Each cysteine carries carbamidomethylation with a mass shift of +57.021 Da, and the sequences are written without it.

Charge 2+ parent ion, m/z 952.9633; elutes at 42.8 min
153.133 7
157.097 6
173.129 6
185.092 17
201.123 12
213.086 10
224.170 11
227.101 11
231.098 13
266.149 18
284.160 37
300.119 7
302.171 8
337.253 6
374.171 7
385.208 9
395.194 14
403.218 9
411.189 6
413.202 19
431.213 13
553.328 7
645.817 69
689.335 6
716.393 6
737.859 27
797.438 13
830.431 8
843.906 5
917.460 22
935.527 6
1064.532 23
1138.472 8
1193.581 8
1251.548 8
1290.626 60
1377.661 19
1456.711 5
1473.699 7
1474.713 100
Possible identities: {"LSTEPSPEFSNYSEIAK(+6)": "firm, 99%"}
PTMs: a heavy SILAC label on K17; Formula: C78[13C]6H127N19O31; Calculated monoisotopic mass: 1903.9147 Da; Share of listed intensity explained: 86%; Bonds covered: 14 of 16; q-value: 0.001; Source protein: Reticulon-4 (Rtn4, Q99P72); Protein positions: 685-701
Peak labels: y1 (153.13); y2 (224.17); y3 (337.25); y5 (553.33); y6 (716.39); y7 (830.43); y8 (917.46); y9 (1064.53); y10 (1193.58); y11 (1290.63); y11(2+) (645.82); y12 (1377.66); y12(2+) (689.34); y13 (1474.71); y13(2+) (737.86); b2 (201.12); b3 (302.17); b4 (431.21); y13-18 (1456.71); y15-18(2+) (843.91); b3-18 (284.16); b4-18 (413.20); a2 (173.13); a4 (403.22); internal PS-28 (157.10); internal PS (185.09); internal TE-18 (213.09); internal EP (227.10); internal TE (231.10); internal PEF (374.17); internal EPSP (411.19)

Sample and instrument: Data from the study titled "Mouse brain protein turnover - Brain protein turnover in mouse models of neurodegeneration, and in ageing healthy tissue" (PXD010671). The sample analysed here came from Mus musculus. Peptides were generated by digestion with trypsin. Measured on Q Exactive (HCD).